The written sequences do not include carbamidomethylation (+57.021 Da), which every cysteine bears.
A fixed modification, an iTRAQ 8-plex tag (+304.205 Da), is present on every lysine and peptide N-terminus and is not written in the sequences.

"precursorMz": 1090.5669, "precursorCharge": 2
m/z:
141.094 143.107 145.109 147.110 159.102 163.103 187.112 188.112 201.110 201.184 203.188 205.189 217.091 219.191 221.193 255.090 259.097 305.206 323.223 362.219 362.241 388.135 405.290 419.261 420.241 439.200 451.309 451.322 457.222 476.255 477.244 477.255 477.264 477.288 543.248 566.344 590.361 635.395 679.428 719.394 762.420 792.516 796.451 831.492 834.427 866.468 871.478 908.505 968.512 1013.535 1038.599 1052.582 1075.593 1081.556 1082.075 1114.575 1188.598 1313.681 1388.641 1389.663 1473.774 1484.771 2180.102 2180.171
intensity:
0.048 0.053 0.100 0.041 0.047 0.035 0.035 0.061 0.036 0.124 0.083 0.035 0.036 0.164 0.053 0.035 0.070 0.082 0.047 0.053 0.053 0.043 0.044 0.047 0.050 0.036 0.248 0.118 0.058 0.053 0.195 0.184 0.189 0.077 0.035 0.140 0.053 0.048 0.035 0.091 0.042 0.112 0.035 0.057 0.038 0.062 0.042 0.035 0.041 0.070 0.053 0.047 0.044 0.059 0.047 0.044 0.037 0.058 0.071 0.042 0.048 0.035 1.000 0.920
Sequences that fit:
* GN[Deamidated]LEFFEMDLLDK | very strong
Mods: deamidation on N2
Theoretical neutral mass: 2179.1332 Da
Precursor error: -6.4 ppm
Intensity explained: 35%
Measured neutral mass: 2179.119 Da
Order taken from the database: M8-D9
Fragment ions: b1 = 362.241; y1 = 451.322; b2 = 477.264; y2 = 566.344; b3 = 590.361; y3 = 679.428; b4 = 719.394; y4 = 792.516; b5 = 866.468; b6 = 1013.535; y6 = 1038.599; precursor-H2O²⁺ = 1081.556; precursor-NH3²⁺ = 1082.075; b9 = 1388.641; b9+i = 1389.663; precursor = 2180.171

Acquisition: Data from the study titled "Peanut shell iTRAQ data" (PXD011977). Biological source: Arachis hypogaea. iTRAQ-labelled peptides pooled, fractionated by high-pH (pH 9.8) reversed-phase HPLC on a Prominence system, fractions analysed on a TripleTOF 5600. Sample details: run type: fraction series; material: shell; extract: high-pH reversed-phase peptide fraction; itraq channels: mixed treatment conditions. Protein cleavage by trypsin. For these measurements the instrument was TripleTOF 5600.